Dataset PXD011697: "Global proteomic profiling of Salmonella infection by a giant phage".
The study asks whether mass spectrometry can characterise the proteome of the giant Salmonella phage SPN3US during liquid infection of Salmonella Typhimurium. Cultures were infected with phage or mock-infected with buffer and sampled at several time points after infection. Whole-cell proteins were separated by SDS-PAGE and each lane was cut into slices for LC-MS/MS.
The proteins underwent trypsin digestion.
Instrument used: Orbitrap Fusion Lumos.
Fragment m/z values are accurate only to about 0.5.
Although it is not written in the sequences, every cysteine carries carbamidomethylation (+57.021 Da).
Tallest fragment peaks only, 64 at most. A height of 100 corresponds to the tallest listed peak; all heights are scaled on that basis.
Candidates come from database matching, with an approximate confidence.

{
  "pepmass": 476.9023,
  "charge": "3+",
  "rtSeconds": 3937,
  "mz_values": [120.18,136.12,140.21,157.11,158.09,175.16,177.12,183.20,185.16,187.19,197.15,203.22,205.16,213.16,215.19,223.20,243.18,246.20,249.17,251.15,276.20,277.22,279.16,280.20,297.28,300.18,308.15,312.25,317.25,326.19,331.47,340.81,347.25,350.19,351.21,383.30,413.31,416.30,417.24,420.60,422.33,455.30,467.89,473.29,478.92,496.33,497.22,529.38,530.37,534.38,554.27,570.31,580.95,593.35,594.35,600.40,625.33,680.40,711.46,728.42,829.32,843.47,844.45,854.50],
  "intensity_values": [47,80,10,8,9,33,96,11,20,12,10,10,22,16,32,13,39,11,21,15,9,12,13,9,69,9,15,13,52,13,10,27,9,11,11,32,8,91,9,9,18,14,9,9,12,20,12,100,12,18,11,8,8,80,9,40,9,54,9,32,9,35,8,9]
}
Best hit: GFYDAM(+15.99)QALVAAR (firm, 99%)
Modified residues: oxidation on M6
Intensity explained: 46%
Measured neutral mass: 1427.685 Da
Residues whose order the peaks leave open: G1-F2, Y3-A5
Peak assignments: 529.38 is y5; 177.12 is a2; 416.30 is y4; 136.12 is immonium Y; 317.25 is y3; 120.18 is immonium F; 600.40 is y6; 175.16 is y1; 728.42 is y7; 205.16 is b2; 530.37 is y5+i; 246.20 is y2; 554.27 is b5; 350.19 is b3-18; 417.24 is y4+i; 711.46 is y7-17; 300.18 is y3-17; 158.09 is y1-17; 829.32 is b7; 157.11 is y1-18